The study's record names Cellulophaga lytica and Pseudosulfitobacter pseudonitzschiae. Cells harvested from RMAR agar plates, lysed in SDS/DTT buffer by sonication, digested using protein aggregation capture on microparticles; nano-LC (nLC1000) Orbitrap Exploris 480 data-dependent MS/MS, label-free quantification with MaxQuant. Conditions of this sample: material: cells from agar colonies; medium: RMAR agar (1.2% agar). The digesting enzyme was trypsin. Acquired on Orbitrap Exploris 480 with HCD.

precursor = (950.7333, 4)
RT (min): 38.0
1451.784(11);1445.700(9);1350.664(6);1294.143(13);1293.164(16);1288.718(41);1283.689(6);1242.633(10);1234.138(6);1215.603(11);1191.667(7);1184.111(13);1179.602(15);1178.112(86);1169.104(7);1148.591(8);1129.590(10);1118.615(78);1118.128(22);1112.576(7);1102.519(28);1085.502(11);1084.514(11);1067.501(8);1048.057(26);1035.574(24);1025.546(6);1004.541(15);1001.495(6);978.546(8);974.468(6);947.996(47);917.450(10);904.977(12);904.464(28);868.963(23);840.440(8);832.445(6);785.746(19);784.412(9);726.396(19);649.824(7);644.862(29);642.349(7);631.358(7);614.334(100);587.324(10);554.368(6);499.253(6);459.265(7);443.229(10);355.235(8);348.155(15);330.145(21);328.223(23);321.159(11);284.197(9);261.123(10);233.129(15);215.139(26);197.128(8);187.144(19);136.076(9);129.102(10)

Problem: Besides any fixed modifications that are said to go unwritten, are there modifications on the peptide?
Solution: No modifications to list.

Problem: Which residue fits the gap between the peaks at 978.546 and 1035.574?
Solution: The observed gap, 57.028, agrees with the residue mass of glycine (G), 57.021.

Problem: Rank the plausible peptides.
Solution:
  TLLMQTNDGQITEPYSISAGLDYPGVGPLHAHLYK: 99%

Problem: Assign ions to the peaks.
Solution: 129.102 y1-H2O, 136.076 immonium Y, 187.144 a2, 197.128 b2-H2O, 215.139 b2, 233.129 int PY-CO, 261.123 int PY, 328.223 b3, 330.145 int PYS-H2O, 348.155 int PYS, 459.265 b4, 587.324 b5, 614.334 y5-NH3, 631.358 y5, 644.862 y12^2, 726.396 y13^2, 784.412 b7-H2O, 785.746 y22^3, 868.963 y16^2, 917.450 b8, 947.996 y18^2, 974.468 b9, 978.546 y8, 1004.541 y19^2, 1035.574 y9, 1048.057 y20^2, 1084.514 b10-H2O, 1085.502 b10-NH3, 1102.519 b10, 1129.590 y21^2, 1169.104 y22-H2O^2, 1178.112 y22^2, 1191.667 y11, 1215.603 b11, 1242.633 y23^2, 1288.718 y12, 1293.164 y24^2, 1445.700 b13, 1451.784 y13

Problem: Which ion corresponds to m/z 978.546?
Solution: For m/z 978.546, the assignment is y8: the last 8 residues (PLHAHLYK), charge 1+.

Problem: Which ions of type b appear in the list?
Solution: b2, b3, b4, b5, b8, b9, b10, b11 and b13.

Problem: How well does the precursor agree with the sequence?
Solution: m/z calculated: 950.7305. Resulting error: +3.0 ppm.

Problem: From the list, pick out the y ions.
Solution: y5, y8, y9, y11, y12, y13, y16, y18, y19, y20, y21, y22, y23 and y24.